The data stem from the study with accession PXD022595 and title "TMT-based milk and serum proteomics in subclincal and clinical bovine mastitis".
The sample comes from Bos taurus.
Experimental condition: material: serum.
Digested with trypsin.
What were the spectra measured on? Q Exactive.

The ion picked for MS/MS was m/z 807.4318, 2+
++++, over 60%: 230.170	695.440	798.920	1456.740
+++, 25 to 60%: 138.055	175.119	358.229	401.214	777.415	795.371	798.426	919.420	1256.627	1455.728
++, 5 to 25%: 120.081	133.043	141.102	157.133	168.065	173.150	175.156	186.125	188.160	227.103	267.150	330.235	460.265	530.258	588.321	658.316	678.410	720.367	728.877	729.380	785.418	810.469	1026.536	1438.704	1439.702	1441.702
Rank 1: (tmt)-QTESEDK(tmt)YR
Conf.: 0.99
Modifications: a TMT 6/10/11-plex tag on the N-terminus and a TMT 6/10/11-plex tag on K7 | Formula: C63[13C]8H114N16[15N]2O24 | Mass error: +1.7 ppm | Share of listed intensity explained: 55% | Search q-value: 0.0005
Fragment matches:
175.119	y1
230.170	tag ion
330.235	a1
358.229	b1
588.321	b3
658.316	b4-NH3
678.410	y3-NH3
695.440	y3
720.367	b8(2+)
798.426	prec-H2O(2+)
798.920	prec-NH3(2+)
810.469	y4
919.420	b6
1026.536	y6
1256.627	y8